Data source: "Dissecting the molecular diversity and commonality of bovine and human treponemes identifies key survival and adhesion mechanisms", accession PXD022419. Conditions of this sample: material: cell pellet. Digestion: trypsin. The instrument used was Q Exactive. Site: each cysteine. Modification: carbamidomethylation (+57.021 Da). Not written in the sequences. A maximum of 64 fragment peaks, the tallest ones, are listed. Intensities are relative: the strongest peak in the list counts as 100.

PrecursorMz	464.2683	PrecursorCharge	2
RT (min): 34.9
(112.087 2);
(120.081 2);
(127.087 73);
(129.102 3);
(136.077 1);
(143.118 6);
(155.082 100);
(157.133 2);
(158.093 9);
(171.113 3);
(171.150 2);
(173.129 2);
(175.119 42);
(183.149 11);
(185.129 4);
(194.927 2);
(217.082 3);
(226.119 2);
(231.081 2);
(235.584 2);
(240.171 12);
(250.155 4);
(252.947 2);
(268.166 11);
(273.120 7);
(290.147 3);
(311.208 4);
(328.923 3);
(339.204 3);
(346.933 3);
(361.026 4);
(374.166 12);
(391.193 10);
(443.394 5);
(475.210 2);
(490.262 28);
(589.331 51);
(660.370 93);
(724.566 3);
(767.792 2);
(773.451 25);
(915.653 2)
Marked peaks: 112.087 imm R-NH3, 127.087 a2, 143.118 internal AV-CO, 155.082 b2, 157.133 internal IA-CO, 158.093 y1-NH3, 171.113 internal AV, 175.119 y1, 185.129 internal IA, 217.082 internal TD, 240.171 a3, 250.155 b3-H2O, 268.166 b3, 273.120 y2-NH3, 290.147 y2, 311.208 a4, 339.204 b4, 374.166 y3-NH3, 391.193 y3, 490.262 y4, 589.331 y5, 660.370 y6, 773.451 y7
Shortlist:
* GPIAVVTDR, 0.99
PTMs: none
Chemical formula: C40H70N12O13
Calculated mass: 926.5185 Da
Precursor mass error: +3.8 ppm
Intensity explained: 90%
Cleavages seen: 7 of 8
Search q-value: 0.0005
Neutral mass: 926.522 Da
Residues whose order the peaks leave open: G1-P2